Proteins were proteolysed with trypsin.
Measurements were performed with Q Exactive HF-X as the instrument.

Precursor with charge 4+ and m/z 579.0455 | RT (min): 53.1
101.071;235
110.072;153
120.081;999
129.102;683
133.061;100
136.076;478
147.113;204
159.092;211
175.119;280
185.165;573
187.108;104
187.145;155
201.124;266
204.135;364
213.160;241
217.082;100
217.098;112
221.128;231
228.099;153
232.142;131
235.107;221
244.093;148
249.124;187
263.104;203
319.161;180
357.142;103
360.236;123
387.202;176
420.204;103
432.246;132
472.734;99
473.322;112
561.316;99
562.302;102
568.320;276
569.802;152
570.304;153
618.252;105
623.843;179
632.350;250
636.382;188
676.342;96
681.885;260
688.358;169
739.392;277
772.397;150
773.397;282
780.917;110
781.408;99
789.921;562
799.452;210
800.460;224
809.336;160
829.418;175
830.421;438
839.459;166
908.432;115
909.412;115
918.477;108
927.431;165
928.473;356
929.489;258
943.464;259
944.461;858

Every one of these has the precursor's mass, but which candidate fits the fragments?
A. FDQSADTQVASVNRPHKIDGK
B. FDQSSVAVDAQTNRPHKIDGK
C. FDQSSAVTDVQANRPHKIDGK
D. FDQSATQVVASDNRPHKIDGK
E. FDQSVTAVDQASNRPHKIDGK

FDQSSAVTDVQANRPHKIDGK, option C. b and y ions matched to peaks: 6 for A, 7 for B, 11 for C, 6 for D and 6 for E.

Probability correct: 99%
Peak labels: Q immonium at 101.071, H immonium at 110.072, F immonium at 120.081, y1-H2O at 129.102, y1 at 147.113, y2-NH3 at 187.108, y2 at 204.135, a2 at 235.107, b2 at 263.104, y3 at 319.161, y4 at 432.246, y10++ at 568.320, b6-H2O at 618.252, y11-NH3++ at 623.843, y11++ at 632.350, y12++ at 681.885, y13++ at 739.392, y14-H2O++ at 780.917, y14-NH3++ at 781.408, y14++ at 789.921, y15++ at 839.459